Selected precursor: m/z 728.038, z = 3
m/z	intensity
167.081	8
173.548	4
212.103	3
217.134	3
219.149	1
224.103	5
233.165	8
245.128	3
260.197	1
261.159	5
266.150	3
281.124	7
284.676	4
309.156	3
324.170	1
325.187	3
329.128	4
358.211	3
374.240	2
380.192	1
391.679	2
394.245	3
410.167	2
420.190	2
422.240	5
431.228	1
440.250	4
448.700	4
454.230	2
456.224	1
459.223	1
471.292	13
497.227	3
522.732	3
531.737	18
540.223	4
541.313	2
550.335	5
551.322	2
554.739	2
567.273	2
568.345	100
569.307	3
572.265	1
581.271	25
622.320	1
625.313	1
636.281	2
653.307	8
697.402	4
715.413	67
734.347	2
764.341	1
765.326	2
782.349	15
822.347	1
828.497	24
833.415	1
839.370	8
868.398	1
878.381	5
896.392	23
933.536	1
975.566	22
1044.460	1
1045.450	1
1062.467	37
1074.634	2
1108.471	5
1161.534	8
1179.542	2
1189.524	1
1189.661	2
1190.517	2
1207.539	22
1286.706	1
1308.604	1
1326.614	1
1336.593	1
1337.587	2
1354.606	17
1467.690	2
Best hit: C[Carbamidomethyl]PAPNLEGGPS[Formyl]VFIFPPNIK
How sure: highly likely
Mods: carbamidomethylation on C1 and formylation on S11; Share of listed intensity explained: 72%; Bonds covered: 15 of 19; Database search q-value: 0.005; Residues whose order the peaks leave open: C1-A3, P4-N5, I19-K20
Matched peaks:
m/z 212.103: PN internal
m/z 217.134: FP-CO internal
m/z 233.165: FI-CO internal
m/z 245.128: FP internal
m/z 260.197: y2
m/z 261.159: FI internal
m/z 266.150: PAP internal
m/z 284.676: y5++
m/z 309.156: PPN internal
m/z 325.187: PNL internal
m/z 329.128: b3
m/z 358.211: y6++
m/z 374.240: y3
m/z 380.192: PAPN internal
m/z 422.240: PPNI internal
m/z 454.230: PNLE internal
m/z 456.224: FPPN internal
m/z 459.223: PS[Formyl]VF internal
m/z 471.292: y4
m/z 540.223: b5
m/z 551.322: y5-NH3
m/z 568.345: y5
m/z 622.320: PAPNLE internal
m/z 625.313: a6
m/z 636.281: b6-NH3
m/z 653.307: b6
m/z 715.413: y6
m/z 764.341: b7-H2O
m/z 765.326: b7-NH3
m/z 782.349: b7
m/z 822.347: b8-NH3
m/z 828.497: y7
m/z 839.370: b8
m/z 868.398: a9
m/z 878.381: b9-H2O
m/z 896.392: b9
m/z 975.566: y8
m/z 1074.634: y9
m/z 1108.471: b11
m/z 1179.542: a12
m/z 1189.524: b12-H2O
m/z 1189.661: y10
m/z 1190.517: b12-NH3
m/z 1207.539: b12
m/z 1286.706: y11
m/z 1326.614: a13
m/z 1336.593: b13-H2O
m/z 1337.587: b13-NH3
m/z 1354.606: b13
m/z 1467.690: b14

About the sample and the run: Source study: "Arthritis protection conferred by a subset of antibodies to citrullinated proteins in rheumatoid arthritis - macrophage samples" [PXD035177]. Sample source (organism): Mus musculus. Protein digestion was performed with trypsin. The fragmentation method was HCD, and the measurements were made on Orbitrap Fusion Lumos.